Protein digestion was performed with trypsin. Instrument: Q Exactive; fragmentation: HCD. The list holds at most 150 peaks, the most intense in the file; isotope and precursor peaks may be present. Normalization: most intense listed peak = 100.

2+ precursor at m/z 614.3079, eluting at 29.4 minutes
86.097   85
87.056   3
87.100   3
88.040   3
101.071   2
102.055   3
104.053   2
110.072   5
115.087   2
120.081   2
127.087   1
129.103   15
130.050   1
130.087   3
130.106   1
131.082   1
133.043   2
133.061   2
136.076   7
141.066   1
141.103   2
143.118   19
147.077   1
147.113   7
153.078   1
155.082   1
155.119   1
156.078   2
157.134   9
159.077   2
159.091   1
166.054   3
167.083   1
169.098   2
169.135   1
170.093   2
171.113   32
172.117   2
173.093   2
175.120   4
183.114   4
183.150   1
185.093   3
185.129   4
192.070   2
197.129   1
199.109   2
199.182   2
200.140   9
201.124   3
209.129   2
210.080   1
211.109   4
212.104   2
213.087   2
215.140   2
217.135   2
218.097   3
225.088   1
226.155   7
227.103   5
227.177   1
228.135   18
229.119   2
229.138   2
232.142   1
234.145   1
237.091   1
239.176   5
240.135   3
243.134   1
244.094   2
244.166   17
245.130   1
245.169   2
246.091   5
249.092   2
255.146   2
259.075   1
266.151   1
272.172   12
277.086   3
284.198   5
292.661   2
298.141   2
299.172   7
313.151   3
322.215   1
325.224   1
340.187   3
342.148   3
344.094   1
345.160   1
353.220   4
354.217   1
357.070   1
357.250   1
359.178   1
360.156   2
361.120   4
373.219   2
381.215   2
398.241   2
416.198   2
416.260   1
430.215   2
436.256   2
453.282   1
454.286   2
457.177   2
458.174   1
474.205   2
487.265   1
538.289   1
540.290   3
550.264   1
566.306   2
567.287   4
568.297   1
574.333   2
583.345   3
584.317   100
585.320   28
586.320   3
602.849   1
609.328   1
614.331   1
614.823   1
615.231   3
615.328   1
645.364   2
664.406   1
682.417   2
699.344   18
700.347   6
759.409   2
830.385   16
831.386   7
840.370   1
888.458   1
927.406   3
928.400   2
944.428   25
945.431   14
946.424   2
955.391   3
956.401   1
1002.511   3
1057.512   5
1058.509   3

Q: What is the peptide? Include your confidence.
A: VAINMDPNTPR
Certainty: 0.90
Also possible: none

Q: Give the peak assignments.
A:
86.10: L/I immonium
87.06: N immonium
87.10: L/I immonium isotope
88.04: D immonium
104.05: M immonium
143.12: a2
157.13: internal AI-CO
171.11: b2
172.12: b2 isotope
175.12: y1
185.09: internal DP-CO
185.13: internal AI
199.11: internal TP
200.14: internal IN-CO
212.10: internal PN
213.09: internal DP
218.10: internal NM-CO
228.14: internal IN
229.14: internal IN isotope
246.09: internal NM
255.15: y2-NH3
272.17: y2
284.20: b3
292.66: y5++
299.17: internal AIN
313.15: internal PNT
359.18: internal INM
361.12: internal NMD
373.22: y3
381.22: b4-NH3
398.24: b4
430.22: internal AINM
458.17: internal NMDP
474.21: internal INMD
487.27: y4
566.31: y5-H2O
567.29: y5-NH3
584.32: y5
585.32: y5 isotope
586.32: y5 2nd isotope
699.34: y6
700.35: y6 isotope
830.39: y7
831.39: y7 isotope
927.41: y8-NH3
944.43: y8
945.43: y8 isotope
1057.51: y9
1058.51: y9 isotope